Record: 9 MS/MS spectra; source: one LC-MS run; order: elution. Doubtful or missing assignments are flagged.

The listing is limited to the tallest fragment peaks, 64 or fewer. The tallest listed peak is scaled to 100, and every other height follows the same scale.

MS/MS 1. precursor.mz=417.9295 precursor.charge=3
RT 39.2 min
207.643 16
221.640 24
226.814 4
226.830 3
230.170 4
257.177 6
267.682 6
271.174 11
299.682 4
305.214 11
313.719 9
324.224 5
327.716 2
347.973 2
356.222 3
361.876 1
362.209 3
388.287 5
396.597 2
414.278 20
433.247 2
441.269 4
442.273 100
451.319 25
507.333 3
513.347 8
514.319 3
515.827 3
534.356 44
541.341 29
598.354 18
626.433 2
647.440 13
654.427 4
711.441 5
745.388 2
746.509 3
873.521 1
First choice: [TMTpro]-YALGVGPLR with an M+2 precursor
Certainty: tentative
Observed mass: 1250.767 Da (M+2 peak)
Fragment annotation:
207.643 16 = unknown
221.640 24 = y4++
226.814 4 = unknown
226.830 3 = unknown
230.170 4 = unknown
257.177 6 = unknown
267.682 6 = unknown
271.174 11 = y5++
299.682 4 = y6++
305.214 11 = unknown
313.719 9 = unknown
324.224 5 = unknown
327.716 2 = unknown
347.973 2 = unknown
356.222 3 = y7++
361.876 1 = unknown
362.209 3 = unknown
388.287 5 = unknown
396.597 2 = unknown
414.278 20 = unknown
433.247 2 = unknown
441.269 4 = unknown
442.273 100 = y4
451.319 25 = unknown
507.333 3 = unknown
513.347 8 = unknown
514.319 3 = unknown
515.827 3 = unknown
534.356 44 = unknown
541.341 29 = y5
598.354 18 = y6
626.433 2 = unknown
647.440 13 = unknown
654.427 4 = unknown
711.441 5 = y7
745.388 2 = unknown
746.509 3 = unknown
873.521 1 = unknown

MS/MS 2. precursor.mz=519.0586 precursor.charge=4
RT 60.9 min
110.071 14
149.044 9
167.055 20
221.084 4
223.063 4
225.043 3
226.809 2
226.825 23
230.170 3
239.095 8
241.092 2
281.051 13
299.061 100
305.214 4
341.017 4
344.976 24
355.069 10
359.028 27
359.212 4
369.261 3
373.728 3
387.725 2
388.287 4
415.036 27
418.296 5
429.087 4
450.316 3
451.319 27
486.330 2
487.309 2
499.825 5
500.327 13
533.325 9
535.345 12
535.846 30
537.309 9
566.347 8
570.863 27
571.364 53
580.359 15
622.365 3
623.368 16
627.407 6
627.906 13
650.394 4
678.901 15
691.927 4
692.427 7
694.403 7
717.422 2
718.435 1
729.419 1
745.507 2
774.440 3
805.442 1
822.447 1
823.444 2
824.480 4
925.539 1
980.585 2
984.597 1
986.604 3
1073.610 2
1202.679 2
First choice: [TMTpro]-LDGRPVMIIGHQ[Deamidated]K[TMTpro]
Certainty: confident
Precursor mass error: -0.4 ppm; Observed mass: 2072.205 Da; Order not shown by the fragments: G3-R4, P5-M7
Fragment annotation:
110.071 14 = imm(H)
149.044 9 = unknown
167.055 20 = unknown
221.084 4 = unknown
223.063 4 = unknown
225.043 3 = unknown
226.809 2 = unknown
226.825 23 = unknown
230.170 3 = unknown
239.095 8 = unknown
241.092 2 = unknown
281.051 13 = unknown
299.061 100 = unknown
305.214 4 = cleaved tag
341.017 4 = unknown
344.976 24 = unknown
355.069 10 = unknown
359.028 27 = unknown
359.212 4 = y3++
369.261 3 = unknown
373.728 3 = b4++
387.725 2 = y4++
388.287 4 = unknown
415.036 27 = unknown
418.296 5 = b1
429.087 4 = unknown
450.316 3 = unknown
451.319 27 = y1
486.330 2 = unknown
487.309 2 = unknown
499.825 5 = unknown
500.327 13 = unknown
533.325 9 = b2
535.345 12 = unknown
535.846 30 = unknown
537.309 9 = b7++
566.347 8 = unknown
570.863 27 = unknown
571.364 53 = unknown
580.359 15 = y2
622.365 3 = unknown
623.368 16 = unknown
627.407 6 = unknown
627.906 13 = unknown
650.394 4 = b9++
678.901 15 = b10++
691.927 4 = unknown
692.427 7 = unknown
694.403 7 = unknown
717.422 2 = y3
718.435 1 = unknown
729.419 1 = b4-NH3
745.507 2 = unknown
774.440 3 = y4
805.442 1 = unknown
822.447 1 = unknown
823.444 2 = unknown
824.480 4 = unknown
925.539 1 = b6-NH3
980.585 2 = unknown
984.597 1 = unknown
986.604 3 = unknown
1073.610 2 = b7
1202.679 2 = unknown

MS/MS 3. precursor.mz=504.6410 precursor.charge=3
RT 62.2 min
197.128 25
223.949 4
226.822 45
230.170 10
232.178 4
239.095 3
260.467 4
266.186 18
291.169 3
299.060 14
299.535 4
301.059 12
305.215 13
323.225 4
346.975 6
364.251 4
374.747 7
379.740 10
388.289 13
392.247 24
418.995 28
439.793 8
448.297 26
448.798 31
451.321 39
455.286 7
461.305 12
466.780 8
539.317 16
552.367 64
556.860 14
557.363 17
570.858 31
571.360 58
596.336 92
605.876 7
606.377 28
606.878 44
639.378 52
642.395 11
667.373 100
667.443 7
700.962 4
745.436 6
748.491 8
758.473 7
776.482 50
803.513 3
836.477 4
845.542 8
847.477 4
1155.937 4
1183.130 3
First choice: [TMTpro]-SFGAPT[Dehydrated]ITK[TMTpro]
Certainty: fairly confident
Precursor mass error: +0.5 ppm; Observed mass: 1510.901 Da; Order not shown by the fragments: T6-I7
Fragment annotation:
197.128 25 = unknown
223.949 4 = unknown
226.822 45 = unknown
230.170 10 = unknown
232.178 4 = unknown
239.095 3 = unknown
260.467 4 = unknown
266.186 18 = unknown
291.169 3 = unknown
299.060 14 = unknown
299.535 4 = unknown
301.059 12 = unknown
305.215 13 = cleaved tag
323.225 4 = unknown
346.975 6 = unknown
364.251 4 = a1
374.747 7 = y4++
379.740 10 = unknown
388.289 13 = unknown
392.247 24 = b1
418.995 28 = unknown
439.793 8 = unknown
448.297 26 = unknown
448.798 31 = unknown
451.321 39 = y1
455.286 7 = unknown
461.305 12 = unknown
466.780 8 = unknown
539.317 16 = b2
552.367 64 = y2
556.860 14 = unknown
557.363 17 = unknown
570.858 31 = unknown
571.360 58 = unknown
596.336 92 = b3
605.876 7 = unknown
606.377 28 = unknown
606.878 44 = unknown
639.378 52 = a4
642.395 11 = unknown
667.373 100 = b4
667.443 7 = unknown
700.962 4 = unknown
745.436 6 = unknown
748.491 8 = y4
758.473 7 = unknown
776.482 50 = unknown
803.513 3 = unknown
836.477 4 = unknown
845.542 8 = y5
847.477 4 = unknown
1155.937 4 = unknown
1183.130 3 = unknown

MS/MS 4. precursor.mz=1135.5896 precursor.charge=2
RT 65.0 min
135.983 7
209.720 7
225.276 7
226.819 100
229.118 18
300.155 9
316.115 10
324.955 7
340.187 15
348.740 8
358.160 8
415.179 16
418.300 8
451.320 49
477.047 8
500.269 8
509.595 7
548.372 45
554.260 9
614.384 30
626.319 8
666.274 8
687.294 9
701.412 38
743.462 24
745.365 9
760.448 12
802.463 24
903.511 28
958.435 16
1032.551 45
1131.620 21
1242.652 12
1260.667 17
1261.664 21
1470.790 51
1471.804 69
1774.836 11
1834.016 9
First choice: VEADLNGTPIEVETTSYK[TMTpro]
Certainty: confident
Precursor mass error: -0.2 ppm; Organism: Bdellovibrio bacteriovorus; Observed mass: 2269.165 Da; Order not shown by the fragments: V1-E2, L5-T8, P9-I10
Fragment annotation:
135.983 7 = unknown
209.720 7 = unknown
225.276 7 = unknown
226.819 100 = unknown
229.118 18 = b2
300.155 9 = b3
316.115 10 = EAD internal
324.955 7 = unknown
340.187 15 = PIE internal
348.740 8 = unknown
358.160 8 = EVE internal
415.179 16 = b4
418.300 8 = unknown
451.320 49 = y1
477.047 8 = unknown
500.269 8 = unknown
509.595 7 = unknown
548.372 45 = unknown
554.260 9 = unknown
614.384 30 = y2
626.319 8 = unknown
666.274 8 = unknown
687.294 9 = unknown
701.412 38 = y3
743.462 24 = unknown
745.365 9 = unknown
760.448 12 = unknown
802.463 24 = y4
903.511 28 = y5
958.435 16 = unknown
1032.551 45 = y6
1131.620 21 = y7
1242.652 12 = y8-H2O
1260.667 17 = y8
1261.664 21 = y8 isotope
1470.790 51 = y10
1471.804 69 = y10 isotope
1774.836 11 = unknown
1834.016 9 = unknown

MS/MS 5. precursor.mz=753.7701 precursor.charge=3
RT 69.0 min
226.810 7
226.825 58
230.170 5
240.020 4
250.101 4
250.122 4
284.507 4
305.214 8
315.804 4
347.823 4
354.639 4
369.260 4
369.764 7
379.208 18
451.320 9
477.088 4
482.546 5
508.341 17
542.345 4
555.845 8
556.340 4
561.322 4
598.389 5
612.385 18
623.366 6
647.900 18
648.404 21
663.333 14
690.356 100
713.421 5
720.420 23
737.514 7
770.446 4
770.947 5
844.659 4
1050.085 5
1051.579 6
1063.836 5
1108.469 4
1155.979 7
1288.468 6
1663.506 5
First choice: [TMTpro]-K[TMTpro]PEFLAMNPN[Deamidated]GK[TMTpro]
Certainty: fairly confident
Precursor mass error: -1.3 ppm; Organism: Bdellovibrio bacteriovorus; Observed mass: 2258.288 Da; Order not shown by the fragments: P2-F4
Fragment annotation:
226.810 7 = unknown
226.825 58 = unknown
230.170 5 = unknown
240.020 4 = unknown
250.101 4 = unknown
250.122 4 = unknown
284.507 4 = unknown
305.214 8 = cleaved tag
315.804 4 = unknown
347.823 4 = unknown
354.639 4 = unknown
369.260 4 = b1++
369.764 7 = unknown
379.208 18 = unknown
451.320 9 = y1
477.088 4 = unknown
482.546 5 = unknown
508.341 17 = y2
542.345 4 = unknown
555.845 8 = b4++
556.340 4 = unknown
561.322 4 = unknown
598.389 5 = unknown
612.385 18 = b5++
623.366 6 = y3
647.900 18 = b6++
648.404 21 = b6++ isotope
663.333 14 = unknown
690.356 100 = unknown
713.421 5 = b7++
720.420 23 = y4
737.514 7 = b1
770.446 4 = b8++
770.947 5 = b8++ isotope
844.659 4 = unknown
1050.085 5 = unknown
1051.579 6 = unknown
1063.836 5 = unknown
1108.469 4 = unknown
1155.979 7 = unknown
1288.468 6 = unknown
1663.506 5 = unknown

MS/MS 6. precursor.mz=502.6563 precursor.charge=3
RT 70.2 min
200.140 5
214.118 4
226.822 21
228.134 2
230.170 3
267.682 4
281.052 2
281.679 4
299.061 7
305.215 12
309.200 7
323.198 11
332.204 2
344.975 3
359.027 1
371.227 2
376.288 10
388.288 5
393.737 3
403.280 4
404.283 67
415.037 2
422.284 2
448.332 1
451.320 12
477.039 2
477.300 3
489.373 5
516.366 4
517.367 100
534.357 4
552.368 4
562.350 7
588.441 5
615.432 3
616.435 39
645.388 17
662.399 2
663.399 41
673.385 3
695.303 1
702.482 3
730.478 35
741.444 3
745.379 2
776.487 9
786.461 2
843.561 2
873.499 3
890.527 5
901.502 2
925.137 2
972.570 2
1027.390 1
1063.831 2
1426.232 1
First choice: [TMTpro]-VIVNLET[Dehydrated]K[TMTpro]
Certainty: leaning
Other possibilities: [TMTpro]-VIVNLE[Dehydrated]TK[TMTpro] [doubtful]
Localization is not certain.
Organism: Bdellovibrio bacteriovorus; Observed mass: 1504.947 Da
Fragment annotation, assuming the first:
200.140 5 = NL-CO internal
214.118 4 = VN internal
226.822 21 = unknown
228.134 2 = NL internal
230.170 3 = unknown
267.682 4 = y2++
281.052 2 = unknown
281.679 4 = unknown
299.061 7 = unknown
305.215 12 = cleaved tag
309.200 7 = unknown
323.198 11 = y3-H2O++
332.204 2 = y3++
344.975 3 = unknown
359.027 1 = unknown
371.227 2 = unknown
376.288 10 = a1
388.288 5 = unknown
393.737 3 = unknown
403.280 4 = unknown
404.283 67 = b1
415.037 2 = unknown
422.284 2 = unknown
448.332 1 = unknown
451.320 12 = y1
477.039 2 = unknown
477.300 3 = unknown
489.373 5 = a2
516.366 4 = unknown
517.367 100 = b2
534.357 4 = y2
552.368 4 = unknown
562.350 7 = unknown
588.441 5 = a3
615.432 3 = unknown
616.435 39 = b3
645.388 17 = y3-H2O
662.399 2 = unknown
663.399 41 = y3
673.385 3 = unknown
695.303 1 = unknown
702.482 3 = a4
730.478 35 = b4
741.444 3 = unknown
745.379 2 = unknown
776.487 9 = y4
786.461 2 = unknown
843.561 2 = b5
873.499 3 = y5-NH3
890.527 5 = y5
901.502 2 = unknown
925.137 2 = unknown
972.570 2 = y6-NH3
1027.390 1 = unknown
1063.831 2 = unknown
1426.232 1 = unknown

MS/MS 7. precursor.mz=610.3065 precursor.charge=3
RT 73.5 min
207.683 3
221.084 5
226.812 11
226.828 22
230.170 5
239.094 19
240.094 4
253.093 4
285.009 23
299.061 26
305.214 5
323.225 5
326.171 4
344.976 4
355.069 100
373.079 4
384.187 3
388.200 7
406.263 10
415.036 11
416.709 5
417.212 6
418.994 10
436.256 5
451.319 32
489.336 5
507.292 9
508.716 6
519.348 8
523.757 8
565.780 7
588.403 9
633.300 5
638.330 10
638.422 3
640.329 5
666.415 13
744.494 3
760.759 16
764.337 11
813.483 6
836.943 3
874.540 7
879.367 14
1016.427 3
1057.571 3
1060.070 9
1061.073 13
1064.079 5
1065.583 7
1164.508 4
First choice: [TMTpro]-TIFFHDMTMPER
Certainty: confident
Precursor mass error: +0.2 ppm; Observed mass: 1827.898 Da; Order not shown by the fragments: T8-R12
Fragment annotation:
207.683 3 = unknown
221.084 5 = unknown
226.812 11 = unknown
226.828 22 = unknown
230.170 5 = unknown
239.094 19 = unknown
240.094 4 = unknown
253.093 4 = unknown
285.009 23 = unknown
299.061 26 = unknown
305.214 5 = cleaved tag
323.225 5 = unknown
326.171 4 = unknown
344.976 4 = unknown
355.069 100 = unknown
373.079 4 = unknown
384.187 3 = y3-NH3
388.200 7 = unknown
406.263 10 = b1
415.036 11 = unknown
416.709 5 = unknown
417.212 6 = unknown
418.994 10 = unknown
436.256 5 = unknown
451.319 32 = unknown
489.336 5 = unknown
507.292 9 = unknown
508.716 6 = y8++
519.348 8 = b2
523.757 8 = unknown
565.780 7 = unknown
588.403 9 = unknown
633.300 5 = y5
638.330 10 = unknown
638.422 3 = a3
640.329 5 = b8-H2O++
666.415 13 = b3
744.494 3 = unknown
760.759 16 = unknown
764.337 11 = y6
813.483 6 = b4
836.943 3 = unknown
874.540 7 = unknown
879.367 14 = y7
1016.427 3 = y8
1057.571 3 = unknown
1060.070 9 = unknown
1061.073 13 = unknown
1064.079 5 = unknown
1065.583 7 = b6
1164.508 4 = unknown

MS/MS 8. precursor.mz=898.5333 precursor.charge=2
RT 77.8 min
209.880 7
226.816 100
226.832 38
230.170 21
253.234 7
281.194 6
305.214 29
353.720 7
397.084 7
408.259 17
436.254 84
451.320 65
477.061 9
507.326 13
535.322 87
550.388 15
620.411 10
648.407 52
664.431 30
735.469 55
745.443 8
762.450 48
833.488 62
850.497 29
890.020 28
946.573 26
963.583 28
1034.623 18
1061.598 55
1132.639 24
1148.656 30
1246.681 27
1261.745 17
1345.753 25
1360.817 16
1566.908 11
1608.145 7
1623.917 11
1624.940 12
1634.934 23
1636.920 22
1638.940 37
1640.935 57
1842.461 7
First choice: [TMTpro]-MVINALN[Deamidated]ANVK[TMTpro]
Certainty: confident
Precursor mass error: -0.1 ppm; Observed mass: 1795.052 Da; Order not shown by the fragments: none
Fragment annotation:
209.880 7 = unknown
226.816 100 = unknown
226.832 38 = unknown
230.170 21 = unknown
253.234 7 = unknown
281.194 6 = unknown
305.214 29 = cleaved tag
353.720 7 = unknown
397.084 7 = unknown
408.259 17 = a1
436.254 84 = b1
451.320 65 = y1
477.061 9 = unknown
507.326 13 = a2
535.322 87 = b2
550.388 15 = y2
620.411 10 = a3
648.407 52 = b3
664.431 30 = y3
735.469 55 = y4
745.443 8 = unknown
762.450 48 = b4
833.488 62 = b5
850.497 29 = y5
890.020 28 = prec-NH3++
946.573 26 = b6
963.583 28 = y6
1034.623 18 = y7
1061.598 55 = b7
1132.639 24 = b8
1148.656 30 = y8
1246.681 27 = b9
1261.745 17 = y9
1345.753 25 = b10
1360.817 16 = y10
1566.908 11 = unknown
1608.145 7 = unknown
1623.917 11 = unknown
1624.940 12 = unknown
1634.934 23 = unknown
1636.920 22 = unknown
1638.940 37 = unknown
1640.935 57 = unknown
1842.461 7 = unknown

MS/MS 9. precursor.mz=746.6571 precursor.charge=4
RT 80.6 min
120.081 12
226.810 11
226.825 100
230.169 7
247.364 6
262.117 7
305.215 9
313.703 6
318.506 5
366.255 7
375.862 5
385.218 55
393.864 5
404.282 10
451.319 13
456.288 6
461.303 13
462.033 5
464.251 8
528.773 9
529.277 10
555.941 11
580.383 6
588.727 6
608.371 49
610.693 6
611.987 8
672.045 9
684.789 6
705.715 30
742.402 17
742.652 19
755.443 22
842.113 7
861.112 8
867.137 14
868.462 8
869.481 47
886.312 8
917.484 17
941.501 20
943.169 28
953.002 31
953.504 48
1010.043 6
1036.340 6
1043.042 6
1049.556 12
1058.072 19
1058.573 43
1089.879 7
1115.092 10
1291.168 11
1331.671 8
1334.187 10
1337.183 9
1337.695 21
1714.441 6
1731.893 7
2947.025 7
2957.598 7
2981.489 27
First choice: [TMTpro]-VGFFNPIASEK[TMTpro]EEGTRLDLD[Dehydrated]R
Certainty: fairly confident
Precursor mass error: -2.3 ppm; Observed mass: 2982.599 Da; Order not shown by the fragments: P6-I7, S9-E12, G14-D18, L19-R21
Fragment annotation:
120.081 12 = imm(F)
226.810 11 = unknown
226.825 100 = unknown
230.169 7 = unknown
247.364 6 = unknown
262.117 7 = FN internal
305.215 9 = cleaved tag
313.703 6 = unknown
318.506 5 = unknown
366.255 7 = unknown
375.862 5 = unknown
385.218 55 = y3
393.864 5 = unknown
404.282 10 = b1
451.319 13 = unknown
456.288 6 = unknown
461.303 13 = b2
462.033 5 = unknown
464.251 8 = y8++
528.773 9 = y9++
529.277 10 = y9++ isotope
555.941 11 = unknown
580.383 6 = unknown
588.727 6 = unknown
608.371 49 = b3
610.693 6 = unknown
611.987 8 = y13+++
672.045 9 = unknown
684.789 6 = unknown
705.715 30 = y16+++
742.402 17 = prec-NH3++++
742.652 19 = prec-NH3++++ isotope
755.443 22 = b4
842.113 7 = unknown
861.112 8 = unknown
867.137 14 = b18+++
868.462 8 = unknown
869.481 47 = b5
886.312 8 = unknown
917.484 17 = y13++
941.501 20 = unknown
943.169 28 = unknown
953.002 31 = y14++
953.504 48 = y14++ isotope
1010.043 6 = unknown
1036.340 6 = unknown
1043.042 6 = unknown
1049.556 12 = y16-NH3++
1058.072 19 = y16++
1058.573 43 = y16++ isotope
1089.879 7 = unknown
1115.092 10 = y17++
1291.168 11 = unknown
1331.671 8 = unknown
1334.187 10 = unknown
1337.183 9 = unknown
1337.695 21 = unknown
1714.441 6 = unknown
1731.893 7 = unknown
2947.025 7 = unknown
2957.598 7 = unknown
2981.489 27 = unknown

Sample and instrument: Enzyme: trypsin. The instrument in this experiment was Orbitrap Fusion Lumos.